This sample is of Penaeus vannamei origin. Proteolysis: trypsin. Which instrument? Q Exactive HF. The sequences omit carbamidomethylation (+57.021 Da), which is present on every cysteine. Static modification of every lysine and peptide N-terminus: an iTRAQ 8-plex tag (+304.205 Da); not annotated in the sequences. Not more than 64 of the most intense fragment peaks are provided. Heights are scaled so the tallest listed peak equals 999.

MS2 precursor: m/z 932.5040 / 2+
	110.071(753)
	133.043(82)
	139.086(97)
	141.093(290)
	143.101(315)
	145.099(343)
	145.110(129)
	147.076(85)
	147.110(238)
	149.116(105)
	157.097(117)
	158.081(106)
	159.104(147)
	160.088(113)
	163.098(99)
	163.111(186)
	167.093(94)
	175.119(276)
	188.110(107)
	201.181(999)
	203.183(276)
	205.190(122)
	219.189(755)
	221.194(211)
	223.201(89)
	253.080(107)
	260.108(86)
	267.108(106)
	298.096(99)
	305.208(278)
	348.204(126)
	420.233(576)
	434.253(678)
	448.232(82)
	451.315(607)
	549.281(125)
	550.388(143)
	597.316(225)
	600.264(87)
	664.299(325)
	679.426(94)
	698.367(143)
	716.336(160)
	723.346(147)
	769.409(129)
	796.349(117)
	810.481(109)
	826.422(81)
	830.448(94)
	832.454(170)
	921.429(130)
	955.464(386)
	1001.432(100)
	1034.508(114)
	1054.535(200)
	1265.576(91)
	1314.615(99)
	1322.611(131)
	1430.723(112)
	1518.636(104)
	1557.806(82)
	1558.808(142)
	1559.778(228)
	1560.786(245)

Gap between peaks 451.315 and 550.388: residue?
Difference 99.073, in line with valine (V) (residue mass 99.068).

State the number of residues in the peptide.
Peptide length = 11 residues.

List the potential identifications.
- EYTAGEVMEVK (very high, 99%)

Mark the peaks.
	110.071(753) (?)
	133.043(82) (?)
	139.086(97) (?)
	141.093(290) (?)
	143.101(315) (?)
	145.099(343) (?)
	145.110(129) (?)
	147.076(85) (?)
	147.110(238) (?)
	149.116(105) (?)
	157.097(117) (?)
	158.081(106) (?)
	159.104(147) (?)
	160.088(113) (?)
	163.098(99) (?)
	163.111(186) (?)
	167.093(94) (?)
	175.119(276) (?)
	188.110(107) (?)
	201.181(999) (?)
	203.183(276) (?)
	205.190(122) (?)
	219.189(755) (?)
	221.194(211) (?)
	223.201(89) (?)
	253.080(107) (?)
	260.108(86) (?)
	267.108(106) (?)
	298.096(99) (?)
	305.208(278) (?)
	348.204(126) (?)
	420.233(576) (?)
	434.253(678) (b1)
	448.232(82) (?)
	451.315(607) (y1)
	549.281(125) (?)
	550.388(143) (y2)
	597.316(225) (b2)
	600.264(87) (?)
	664.299(325) (?)
	679.426(94) (y3)
	698.367(143) (b3)
	716.336(160) (?)
	723.346(147) (?)
	769.409(129) (b4)
	796.349(117) (?)
	810.481(109) (?)
	826.422(81) (b5)
	830.448(94) (?)
	832.454(170) (?)
	921.429(130) (?)
	955.464(386) (b6)
	1001.432(100) (?)
	1034.508(114) (?)
	1054.535(200) (b7)
	1265.576(91) (?)
	1314.615(99) (b9)
	1322.611(131) (?)
	1430.723(112) (y10)
	1518.636(104) (?)
	1557.806(82) (?)
	1558.808(142) (?)
	1559.778(228) (?)
	1560.786(245) (?)